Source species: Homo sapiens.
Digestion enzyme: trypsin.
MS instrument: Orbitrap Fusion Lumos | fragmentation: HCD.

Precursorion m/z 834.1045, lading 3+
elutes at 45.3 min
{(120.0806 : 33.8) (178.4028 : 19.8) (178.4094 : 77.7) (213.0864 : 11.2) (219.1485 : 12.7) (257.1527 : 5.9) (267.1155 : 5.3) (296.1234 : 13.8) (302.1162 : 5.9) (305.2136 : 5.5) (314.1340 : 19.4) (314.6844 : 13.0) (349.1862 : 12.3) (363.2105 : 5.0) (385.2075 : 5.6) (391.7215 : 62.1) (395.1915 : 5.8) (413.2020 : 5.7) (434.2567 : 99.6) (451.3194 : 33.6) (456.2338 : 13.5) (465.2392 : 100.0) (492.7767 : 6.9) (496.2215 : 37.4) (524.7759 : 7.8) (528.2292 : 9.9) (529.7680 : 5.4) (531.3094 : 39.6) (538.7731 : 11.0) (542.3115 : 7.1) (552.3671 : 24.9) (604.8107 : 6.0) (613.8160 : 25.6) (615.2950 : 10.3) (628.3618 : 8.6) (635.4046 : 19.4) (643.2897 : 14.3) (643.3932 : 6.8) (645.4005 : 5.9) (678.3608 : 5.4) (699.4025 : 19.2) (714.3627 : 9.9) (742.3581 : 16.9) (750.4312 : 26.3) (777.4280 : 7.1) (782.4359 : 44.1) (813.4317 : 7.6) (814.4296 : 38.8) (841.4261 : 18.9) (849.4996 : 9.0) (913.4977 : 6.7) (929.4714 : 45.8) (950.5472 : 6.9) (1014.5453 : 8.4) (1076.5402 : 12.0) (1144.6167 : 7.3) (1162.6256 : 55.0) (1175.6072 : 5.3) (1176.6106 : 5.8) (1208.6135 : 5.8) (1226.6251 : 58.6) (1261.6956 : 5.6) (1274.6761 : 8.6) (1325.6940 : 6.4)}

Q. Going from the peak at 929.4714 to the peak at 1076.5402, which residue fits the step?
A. The gap comes to 147.0688. The residue that fits is phenylalanine (F), residue mass 147.0684.

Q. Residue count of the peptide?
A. Peptide length = 17 residues.

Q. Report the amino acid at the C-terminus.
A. Lysine (K).

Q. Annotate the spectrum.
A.
y1 +K(tmtpro)	451.3194
y2 +T	552.3671
y3 +M(ox)	699.4025
y4 +D	814.4296
y5 +V	913.4977
y6 +T	1014.5453
y8 +PD	1226.6251
y8 2+	613.8160
y9 +V	1325.6940
b1 +(tmtpro)-E	434.2567
b2 +P	531.3094
b3 +P	628.3618
b5 +PG	782.4359
b6 +M(ox)	929.4714
b7 +F	1076.5402
b8 +V	1175.6072
b9 +V	1274.6761
y3-CH4SO	635.4046
y4-CH4SO	750.4312
y5-CH4SO	849.4996
y6-CH4SO	950.5472
y8-CH4SO	1162.6256
y8-H2O	1208.6135
y8-H2O 2+	604.8107
y9-CH4SO	1261.6956
internal-PD	213.0864
internal-PDT-H2O	296.1234
internal-PGM(ox)	302.1162
internal-PDT	314.1340
internal-PPPG	349.1862
internal-VPDT	413.2020
internal-PPPGM(ox)	496.2215
internal-PDTVD	528.2292
internal-PPPGM(ox)F	643.2897
immonium F	120.0806
intact tag	305.2136
b8 M+1	1176.6106

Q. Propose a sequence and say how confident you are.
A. {"(tmtpro)-EPPPGM(ox)FVVPDTVDM(ox)TK(tmtpro)": "near certain"}

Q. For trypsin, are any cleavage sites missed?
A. Zero.

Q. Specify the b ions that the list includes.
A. b1, b2, b3, b5, b6, b7, b8 and b9.